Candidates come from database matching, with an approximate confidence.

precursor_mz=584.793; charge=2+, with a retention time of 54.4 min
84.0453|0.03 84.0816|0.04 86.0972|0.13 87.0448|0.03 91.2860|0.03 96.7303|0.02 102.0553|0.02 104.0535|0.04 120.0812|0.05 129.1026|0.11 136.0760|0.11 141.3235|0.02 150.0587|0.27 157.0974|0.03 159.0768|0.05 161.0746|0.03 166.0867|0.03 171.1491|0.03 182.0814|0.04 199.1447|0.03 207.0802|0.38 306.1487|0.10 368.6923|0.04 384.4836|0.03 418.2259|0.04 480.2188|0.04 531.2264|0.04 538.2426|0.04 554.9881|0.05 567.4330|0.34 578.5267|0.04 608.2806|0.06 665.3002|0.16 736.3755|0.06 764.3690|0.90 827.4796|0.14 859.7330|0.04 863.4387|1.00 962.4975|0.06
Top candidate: VGGHEGAGVVVGM
Est. probability: 99%
Other contenders: none
PTMs: none | Molecular formula: C49H81N15O16S | Calculated monoisotopic mass: 1167.5706 Da | Matched intensity: 70% | Bonds covered: 8 of 12 | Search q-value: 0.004 | From protein: Alcohol dehydrogenase 1 (ADH1, P00330)
Fragment ions: 84.0453 -> imm E-H2O; 102.0553 -> imm E; 104.0535 -> imm M; 129.1026 -> a2; 150.0587 -> y1; 157.0974 -> b2; 171.1491 -> int. VV-CO; 199.1447 -> int. VV; 207.0802 -> y2; 306.1487 -> y3; 480.2188 -> b5; 608.2806 -> b7; 665.3002 -> b8; 736.3755 -> a9; 764.3690 -> b9; 863.4387 -> b10

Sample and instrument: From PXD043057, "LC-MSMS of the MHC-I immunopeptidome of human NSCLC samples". The biological source of the sample is Homo sapiens. Conditions of this sample: material: lung tumor tissue; clinical group: non-small cell lung carcinoma; extract: MHC class I immunoprecipitation (W6/32), eluted peptides. The peptides were measured without protease digestion. Which instrument? orbitrap.